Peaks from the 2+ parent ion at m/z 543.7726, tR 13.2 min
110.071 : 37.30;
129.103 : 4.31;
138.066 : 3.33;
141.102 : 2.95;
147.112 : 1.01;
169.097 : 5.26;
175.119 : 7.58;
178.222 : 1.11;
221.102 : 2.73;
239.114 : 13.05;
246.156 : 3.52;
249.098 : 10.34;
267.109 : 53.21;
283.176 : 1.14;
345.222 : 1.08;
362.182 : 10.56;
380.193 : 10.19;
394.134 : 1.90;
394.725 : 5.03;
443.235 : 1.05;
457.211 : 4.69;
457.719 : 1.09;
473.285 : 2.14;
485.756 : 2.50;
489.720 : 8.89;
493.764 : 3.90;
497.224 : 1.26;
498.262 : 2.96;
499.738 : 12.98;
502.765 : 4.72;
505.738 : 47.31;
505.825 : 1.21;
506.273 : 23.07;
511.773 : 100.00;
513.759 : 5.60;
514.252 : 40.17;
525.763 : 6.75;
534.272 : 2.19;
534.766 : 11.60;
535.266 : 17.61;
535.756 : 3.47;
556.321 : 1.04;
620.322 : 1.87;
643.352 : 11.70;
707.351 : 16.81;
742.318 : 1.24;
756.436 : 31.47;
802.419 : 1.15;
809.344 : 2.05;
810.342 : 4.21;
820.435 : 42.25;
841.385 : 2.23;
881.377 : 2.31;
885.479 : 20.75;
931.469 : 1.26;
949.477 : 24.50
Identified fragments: 110.07 [Imm-H]; 175.12 [y1]; 239.11 [a2]; 246.16 [y2]; 249.10 [b2-H2O]; 267.11 [b2]; 345.22 [y3]; 362.18 [b3-H2O]; 380.19 [b3]; 473.29 [y4]; 511.77 [precursor-CH4SO^2+]; 534.77 [precursor-H2O^2+]; 556.32 [y5-CH4SO]; 620.32 [y5]; 643.35 [y6-CH4SO]; 707.35 [y6]; 742.32 [b6]; 756.44 [y7-CH4SO]; 802.42 [y7-H2O]; 820.44 [y7]; 841.39 [b7]; 885.48 [y8-CH4SO]; 931.47 [y8-H2O]; 949.48 [y8]
Assignment: HEISM[Oxidation]QVAR
Match probability: 99%
Formula: C44H75N15O15S
Calculated monoisotopic mass: 1085.5288 Da
Intensity explained: 65%
Backbone bonds with an ion: 8 of 8
Order not shown by the fragments: none

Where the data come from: Sample details: run type: standard; material: synthetic tryptic peptide pool. The mass spectrometer used was Orbitrap Fusion ETD, with HCD as the fragmentation method. Origin: chemical peptide synthesis.